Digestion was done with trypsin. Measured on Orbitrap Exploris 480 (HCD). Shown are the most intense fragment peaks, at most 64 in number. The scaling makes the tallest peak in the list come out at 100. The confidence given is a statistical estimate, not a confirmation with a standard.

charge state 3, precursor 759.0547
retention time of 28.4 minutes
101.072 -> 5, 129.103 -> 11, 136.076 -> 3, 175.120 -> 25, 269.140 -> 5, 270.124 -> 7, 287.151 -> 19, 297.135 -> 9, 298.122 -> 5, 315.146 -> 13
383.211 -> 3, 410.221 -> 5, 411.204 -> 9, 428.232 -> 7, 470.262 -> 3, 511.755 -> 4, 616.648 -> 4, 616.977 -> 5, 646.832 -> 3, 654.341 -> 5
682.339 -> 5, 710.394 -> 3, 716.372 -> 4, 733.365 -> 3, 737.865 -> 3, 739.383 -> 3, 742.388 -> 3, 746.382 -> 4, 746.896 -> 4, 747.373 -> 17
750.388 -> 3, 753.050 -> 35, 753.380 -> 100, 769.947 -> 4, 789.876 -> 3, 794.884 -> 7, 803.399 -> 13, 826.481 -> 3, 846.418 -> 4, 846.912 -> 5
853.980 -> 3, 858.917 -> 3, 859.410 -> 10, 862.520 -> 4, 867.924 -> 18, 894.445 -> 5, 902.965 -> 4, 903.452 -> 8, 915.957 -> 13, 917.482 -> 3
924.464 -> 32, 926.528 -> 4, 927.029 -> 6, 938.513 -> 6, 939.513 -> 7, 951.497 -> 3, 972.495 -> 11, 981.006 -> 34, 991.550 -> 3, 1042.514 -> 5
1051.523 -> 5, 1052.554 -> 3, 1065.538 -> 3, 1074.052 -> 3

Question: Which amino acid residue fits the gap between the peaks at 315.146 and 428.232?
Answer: Difference 113.086, in line with leucine or isoleucine (L/I) (residue mass 113.084).

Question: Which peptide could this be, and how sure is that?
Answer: QWILENQANRPMFNAMRR
Probability correct: 0.99

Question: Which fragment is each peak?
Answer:
101.072: a1
175.120: y1
287.151: a2
297.135: b2-H2O
298.122: b2-NH3
315.146: b2
410.221: b3-H2O
411.204: b3-NH3
428.232: b3
470.262: internal ILEN
511.755: y8^2+
616.648: y15^3+
616.977: y15^3+ M+1
646.832: y10^2+
654.341: y16^3+
682.339: y11^2+
737.865: y12-NH3^2+
746.382: y12^2+
753.050: prec-H2O^3+
753.380: prec-NH3^3+
794.884: y13-NH3^2+
803.399: y13^2+
858.917: y14-H2O^2+
859.410: y14-NH3^2+
867.924: y14^2+
894.445: b7-H2O
915.957: y15-NH3^2+
924.464: y15^2+
972.495: y16-NH3^2+
981.006: y16^2+
1042.514: b17-NH3^2+
1065.538: y17-NH3^2+
1074.052: y17^2+